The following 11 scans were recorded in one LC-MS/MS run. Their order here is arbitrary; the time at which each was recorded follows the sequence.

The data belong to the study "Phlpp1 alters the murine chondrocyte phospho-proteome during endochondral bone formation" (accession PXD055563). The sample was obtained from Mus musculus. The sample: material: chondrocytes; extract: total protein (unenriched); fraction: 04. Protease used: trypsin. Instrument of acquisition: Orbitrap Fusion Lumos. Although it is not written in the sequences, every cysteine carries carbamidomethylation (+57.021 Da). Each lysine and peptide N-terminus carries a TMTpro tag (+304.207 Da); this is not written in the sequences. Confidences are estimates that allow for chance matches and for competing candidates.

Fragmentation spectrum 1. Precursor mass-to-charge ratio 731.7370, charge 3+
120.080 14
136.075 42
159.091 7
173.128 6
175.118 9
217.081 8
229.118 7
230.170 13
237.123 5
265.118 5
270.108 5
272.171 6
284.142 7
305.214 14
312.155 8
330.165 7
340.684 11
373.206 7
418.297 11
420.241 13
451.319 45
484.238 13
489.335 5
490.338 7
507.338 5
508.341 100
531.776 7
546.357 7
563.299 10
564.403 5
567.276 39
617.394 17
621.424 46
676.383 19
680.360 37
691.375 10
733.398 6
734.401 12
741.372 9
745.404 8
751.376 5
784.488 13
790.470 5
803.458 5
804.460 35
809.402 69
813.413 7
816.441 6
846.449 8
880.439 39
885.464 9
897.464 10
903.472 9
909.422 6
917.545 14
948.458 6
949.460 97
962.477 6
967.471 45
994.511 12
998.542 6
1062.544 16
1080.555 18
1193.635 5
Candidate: DM[Oxidation]LEASILDTYLGK - secure, 99%
Ions assigned:
immonium Y 136.075
internal-DT 217.081
internal-LD 229.118
internal-TY-CO 237.123
internal-TY 265.118
intact tag 305.214
internal-LDT-H2O 312.155
internal-LDT 330.165
b1 420.241
y1 451.319
y2 508.341
b2 567.276
y3 621.424
b3 680.360
b4-CH4SO 745.404
y4 784.488
b4 809.402
b5-CH4SO 816.441
b5 880.439
b6-CH4SO 903.472
b6-H2O 949.460
b6 967.471
b7-H2O 1062.544
b7 1080.555
b8 1193.635
Elution time: 115.9 minutes

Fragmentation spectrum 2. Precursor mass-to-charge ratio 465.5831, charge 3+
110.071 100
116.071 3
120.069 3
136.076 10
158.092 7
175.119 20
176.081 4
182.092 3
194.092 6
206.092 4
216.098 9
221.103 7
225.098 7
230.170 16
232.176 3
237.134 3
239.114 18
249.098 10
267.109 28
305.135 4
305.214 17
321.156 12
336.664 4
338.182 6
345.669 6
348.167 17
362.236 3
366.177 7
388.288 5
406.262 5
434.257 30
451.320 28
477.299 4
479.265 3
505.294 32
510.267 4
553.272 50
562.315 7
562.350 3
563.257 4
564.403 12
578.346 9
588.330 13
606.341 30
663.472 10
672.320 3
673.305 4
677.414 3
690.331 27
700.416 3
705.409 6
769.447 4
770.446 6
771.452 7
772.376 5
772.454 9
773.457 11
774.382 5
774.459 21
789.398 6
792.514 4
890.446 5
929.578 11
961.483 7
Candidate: EATVHSQYR - secure, 99%
Ions assigned:
immonium H 110.071
immonium Y 136.076
y1-NH3 158.092
y1 175.119
internal-SQ 216.098
internal-HS 225.098
internal-VH 237.134
intact tag 305.214
y2-NH3 321.156
y5-H2O++ 336.664
y2 338.182
y5++ 345.669
a1 406.262
b1 434.257
a2 477.299
b2 505.294
y4 553.272
a3 578.346
b3-H2O 588.330
b3 606.341
y5-H2O 672.320
y5-NH3 673.305
a4 677.414
y5 690.331
b4 705.409
y6-NH3 772.376
y6 789.398
y7 890.446
y8 961.483
Elution time: 27.3 minutes

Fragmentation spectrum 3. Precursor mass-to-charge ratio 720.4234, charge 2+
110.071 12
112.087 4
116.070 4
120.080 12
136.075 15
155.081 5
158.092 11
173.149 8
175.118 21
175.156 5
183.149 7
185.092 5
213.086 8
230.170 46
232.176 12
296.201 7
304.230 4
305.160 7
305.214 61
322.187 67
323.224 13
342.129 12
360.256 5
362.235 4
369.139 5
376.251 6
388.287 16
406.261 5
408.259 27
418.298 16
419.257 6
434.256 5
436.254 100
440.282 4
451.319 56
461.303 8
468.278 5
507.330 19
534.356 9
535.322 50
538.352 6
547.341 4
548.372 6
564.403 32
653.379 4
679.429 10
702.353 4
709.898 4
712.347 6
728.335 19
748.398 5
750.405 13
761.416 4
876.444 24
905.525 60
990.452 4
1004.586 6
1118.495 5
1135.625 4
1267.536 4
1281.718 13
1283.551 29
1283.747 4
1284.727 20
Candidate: MVPEDIK - probable, 95%
Ions assigned:
intact tag 305.214
internal-PED 342.129
a1 408.259
b1 436.254
y1 451.319
a2 507.330
b2 535.322
y2 564.403
y3 679.429
b4 761.416
b5 876.444
y5 905.525
y6 1004.586
Elution time: 75.4 minutes

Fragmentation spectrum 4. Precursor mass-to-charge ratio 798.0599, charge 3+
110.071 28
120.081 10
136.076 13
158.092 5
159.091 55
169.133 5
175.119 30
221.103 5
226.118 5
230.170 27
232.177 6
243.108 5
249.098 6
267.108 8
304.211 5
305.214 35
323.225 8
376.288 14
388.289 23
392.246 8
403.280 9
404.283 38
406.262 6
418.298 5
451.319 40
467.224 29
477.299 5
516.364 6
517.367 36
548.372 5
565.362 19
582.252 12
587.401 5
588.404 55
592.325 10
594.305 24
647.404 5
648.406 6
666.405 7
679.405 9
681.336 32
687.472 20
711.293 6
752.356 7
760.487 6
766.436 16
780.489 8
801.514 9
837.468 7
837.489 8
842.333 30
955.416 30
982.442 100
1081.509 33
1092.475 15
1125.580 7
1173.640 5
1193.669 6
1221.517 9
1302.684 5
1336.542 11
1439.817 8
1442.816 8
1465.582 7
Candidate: SSDSWDVWGSGSASNNK - secure, 99%
Ions assigned:
immonium W 159.091
intact tag 305.214
b1 392.246
y1 451.319
y2 565.362
b3 594.305
y3 679.405
b4 681.336
y4 766.436
y5 837.468
b6 982.442
b7 1081.509
y9 1125.580
Elution time: 83.1 minutes

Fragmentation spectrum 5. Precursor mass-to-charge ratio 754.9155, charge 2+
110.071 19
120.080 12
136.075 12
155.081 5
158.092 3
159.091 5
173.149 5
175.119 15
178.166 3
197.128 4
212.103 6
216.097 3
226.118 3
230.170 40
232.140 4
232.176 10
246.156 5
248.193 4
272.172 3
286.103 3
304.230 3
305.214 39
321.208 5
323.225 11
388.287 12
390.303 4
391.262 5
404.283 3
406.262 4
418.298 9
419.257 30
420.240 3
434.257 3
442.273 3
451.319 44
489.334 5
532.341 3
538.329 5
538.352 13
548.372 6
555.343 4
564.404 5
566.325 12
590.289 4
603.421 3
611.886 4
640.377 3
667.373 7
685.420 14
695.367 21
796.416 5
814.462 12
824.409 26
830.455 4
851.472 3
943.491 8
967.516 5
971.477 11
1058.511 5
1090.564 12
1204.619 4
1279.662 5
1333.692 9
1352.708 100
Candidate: NFEEFSK - secure, 99%
Ions assigned:
immonium F 120.080
intact tag 305.214
a1 391.262
b1 419.257
y1 451.319
a2 538.329
y2 538.352
b2 566.325
a3 667.373
y3 685.420
b3 695.367
a4 796.416
y4 814.462
b4 824.409
b5 971.477
b6 1058.511
y6 1090.564
Elution time: 75.5 minutes

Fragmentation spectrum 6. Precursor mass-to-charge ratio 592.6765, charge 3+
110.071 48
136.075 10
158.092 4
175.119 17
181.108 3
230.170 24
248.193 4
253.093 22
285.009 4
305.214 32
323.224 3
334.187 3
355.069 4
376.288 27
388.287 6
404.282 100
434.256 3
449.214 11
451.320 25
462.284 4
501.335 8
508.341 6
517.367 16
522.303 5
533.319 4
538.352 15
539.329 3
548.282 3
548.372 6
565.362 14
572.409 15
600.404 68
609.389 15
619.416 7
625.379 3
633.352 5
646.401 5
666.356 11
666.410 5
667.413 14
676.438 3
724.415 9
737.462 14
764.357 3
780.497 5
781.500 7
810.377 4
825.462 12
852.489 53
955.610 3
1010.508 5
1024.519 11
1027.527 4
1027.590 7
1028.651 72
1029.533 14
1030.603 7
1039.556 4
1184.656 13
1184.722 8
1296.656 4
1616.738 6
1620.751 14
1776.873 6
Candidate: VPVHDVTDASK - secure, 99%
Ions assigned:
immonium H 110.071
internal-HD 253.093
intact tag 305.214
internal-PVH 334.187
a1 376.288
b1 404.282
internal-PVHD 449.214
y1 451.320
b2 501.335
y2 538.352
internal-PVHDV 548.282
a3 572.409
b3 600.404
y3 609.389
y4 724.415
b4 737.462
y5 825.462
b5 852.489
y7 1039.556
Elution time: 57.0 minutes

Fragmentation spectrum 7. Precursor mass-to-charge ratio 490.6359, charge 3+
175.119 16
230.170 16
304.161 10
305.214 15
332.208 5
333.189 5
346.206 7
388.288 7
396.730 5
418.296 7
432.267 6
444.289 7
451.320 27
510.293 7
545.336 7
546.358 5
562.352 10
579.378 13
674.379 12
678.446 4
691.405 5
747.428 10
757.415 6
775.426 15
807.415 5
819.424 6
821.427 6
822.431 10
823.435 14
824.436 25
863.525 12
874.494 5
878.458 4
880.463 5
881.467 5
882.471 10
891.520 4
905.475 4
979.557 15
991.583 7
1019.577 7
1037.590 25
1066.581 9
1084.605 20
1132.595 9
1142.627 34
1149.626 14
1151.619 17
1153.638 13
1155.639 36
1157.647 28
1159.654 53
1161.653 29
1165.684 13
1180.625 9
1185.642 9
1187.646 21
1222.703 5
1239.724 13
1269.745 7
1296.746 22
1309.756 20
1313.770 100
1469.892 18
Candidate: RTETVQK - secure, 99%
Ions assigned:
intact tag 305.214
b3++ 346.206
b4++ 396.730
y1 451.320
b6++ 510.293
b2-NH3 545.336
y2-NH3 562.352
y2 579.378
b3-NH3 674.379
y3 678.446
b3 691.405
b4-NH3 775.426
a5 863.525
b5-NH3 874.494
b5 891.520
a6 991.583
b6 1019.577
precursor 1469.892
Elution time: 33.3 minutes

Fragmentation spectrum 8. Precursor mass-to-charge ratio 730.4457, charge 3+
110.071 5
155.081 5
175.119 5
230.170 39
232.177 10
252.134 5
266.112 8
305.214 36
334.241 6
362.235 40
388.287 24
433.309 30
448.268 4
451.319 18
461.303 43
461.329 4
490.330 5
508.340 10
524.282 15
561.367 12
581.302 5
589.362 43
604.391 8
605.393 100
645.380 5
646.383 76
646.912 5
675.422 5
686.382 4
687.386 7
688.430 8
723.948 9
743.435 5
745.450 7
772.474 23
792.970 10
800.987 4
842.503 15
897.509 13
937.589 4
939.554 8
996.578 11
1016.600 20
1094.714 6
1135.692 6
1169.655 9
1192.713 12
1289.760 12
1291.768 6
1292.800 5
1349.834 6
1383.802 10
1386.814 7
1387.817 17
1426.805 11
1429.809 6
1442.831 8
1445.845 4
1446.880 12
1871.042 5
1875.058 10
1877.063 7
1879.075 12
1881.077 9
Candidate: GVQGPPGPTGKPGK - secure, 99%
Ions assigned:
internal-GP 155.081
internal-GPP 252.134
intact tag 305.214
a1 334.241
b1 362.235
a2 433.309
y1 451.319
b2 461.303
y2-H2O 490.330
y2 508.340
a3 561.367
b3 589.362
y3 605.393
b4 646.383
y7++ 646.912
y8++ 675.422
internal-PTGK 688.430
y9++ 723.948
b5 743.435
y10++ 772.474
b11++ 792.970
y11++ 800.987
internal-PGPTGK 842.503
b7 897.509
y5 1094.714
y8 1349.834
y9 1446.880
Elution time: 54.0 minutes

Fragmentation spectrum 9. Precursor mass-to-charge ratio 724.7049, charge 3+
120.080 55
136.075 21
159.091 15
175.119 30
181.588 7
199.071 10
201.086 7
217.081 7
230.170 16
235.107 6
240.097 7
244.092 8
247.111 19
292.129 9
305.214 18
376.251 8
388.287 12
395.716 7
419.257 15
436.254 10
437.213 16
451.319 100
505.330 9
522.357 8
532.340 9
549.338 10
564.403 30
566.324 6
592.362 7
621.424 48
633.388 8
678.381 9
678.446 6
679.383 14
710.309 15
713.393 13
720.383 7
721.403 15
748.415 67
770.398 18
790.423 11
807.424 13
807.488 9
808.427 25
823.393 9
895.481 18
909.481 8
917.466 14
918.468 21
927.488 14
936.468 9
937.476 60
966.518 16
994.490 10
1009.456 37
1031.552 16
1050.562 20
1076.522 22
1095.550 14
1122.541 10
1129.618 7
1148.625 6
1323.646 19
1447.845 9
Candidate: SLSESELIGELSADFDR - secure, 99%
Ions assigned:
immonium F 120.080
y1 175.119
intact tag 305.214
y3 437.213
b2 505.330
b3 592.362
y6 710.309
b4 721.403
b5-H2O 790.423
y7 823.393
a6 909.481
b6 937.476
y9 1009.456
b7 1050.562
y10 1122.541
Elution time: 119.4 minutes

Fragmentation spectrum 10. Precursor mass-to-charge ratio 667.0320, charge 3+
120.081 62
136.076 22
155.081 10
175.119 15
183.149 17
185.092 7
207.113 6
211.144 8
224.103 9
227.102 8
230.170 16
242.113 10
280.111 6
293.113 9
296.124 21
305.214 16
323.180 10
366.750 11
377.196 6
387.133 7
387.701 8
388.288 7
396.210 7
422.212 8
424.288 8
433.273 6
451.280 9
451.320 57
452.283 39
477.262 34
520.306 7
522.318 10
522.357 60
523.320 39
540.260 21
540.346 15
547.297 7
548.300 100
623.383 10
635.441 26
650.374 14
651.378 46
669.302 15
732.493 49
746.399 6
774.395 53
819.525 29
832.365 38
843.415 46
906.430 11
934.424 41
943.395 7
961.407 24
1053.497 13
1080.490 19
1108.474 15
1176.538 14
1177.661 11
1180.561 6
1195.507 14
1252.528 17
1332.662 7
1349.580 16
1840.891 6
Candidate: GDAPECFVSPLAK - secure, 99%
Ions assigned:
immonium F 120.081
internal-PL-CO 183.149
internal-SP 185.092
internal-PL 211.144
internal-PE 227.102
intact tag 305.214
y4++ 366.750
internal-PEC 387.133
y1 451.320
b2 477.262
a3 520.306
y2 522.357
b3 548.300
y3 635.441
y4 732.493
a5 746.399
b5 774.395
y5 819.525
a6 906.430
b6 934.424
b8 1180.561
Likely co-fragmented peptide: FAQPGSFEYEYAMR [z=3] - y1 175.119, y3 377.196, b2 523.320, y4 540.260, b3 651.378, y5 669.302, y6 832.365, y7 961.407, y8 1108.474, y9 1195.507, y10 1252.528, y11 1349.580
Elution time: 90.5 minutes

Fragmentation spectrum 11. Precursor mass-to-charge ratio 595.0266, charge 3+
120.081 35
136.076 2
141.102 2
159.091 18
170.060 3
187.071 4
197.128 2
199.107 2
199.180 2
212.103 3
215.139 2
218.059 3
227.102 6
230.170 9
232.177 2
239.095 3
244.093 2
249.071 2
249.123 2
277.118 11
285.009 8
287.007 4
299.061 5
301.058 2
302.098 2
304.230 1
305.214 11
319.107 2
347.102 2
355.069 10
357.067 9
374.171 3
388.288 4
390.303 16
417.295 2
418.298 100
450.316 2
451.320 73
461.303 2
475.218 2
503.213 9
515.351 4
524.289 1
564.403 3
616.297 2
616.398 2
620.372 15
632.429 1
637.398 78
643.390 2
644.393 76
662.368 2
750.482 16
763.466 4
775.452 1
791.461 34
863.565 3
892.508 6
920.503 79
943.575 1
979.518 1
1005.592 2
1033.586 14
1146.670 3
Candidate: IPEFELLWK - secure, 99%
Ions assigned:
immonium F 120.081
immonium W 159.091
internal-PE-CO 199.107
internal-PE 227.102
internal-EF-CO 249.123
internal-EF 277.118
intact tag 305.214
internal-PEF 374.171
a1 390.303
b1 418.298
y1 451.320
internal-PEFE 503.213
b2 515.351
internal-PEFEL 616.297
a3 616.398
y2-NH3 620.372
y2 637.398
b3 644.393
y3 750.482
a4 763.466
b4 791.461
y4 863.565
a5 892.508
b5 920.503
a6 1005.592
b6 1033.586
b7 1146.670
Elution time: 123.1 minutes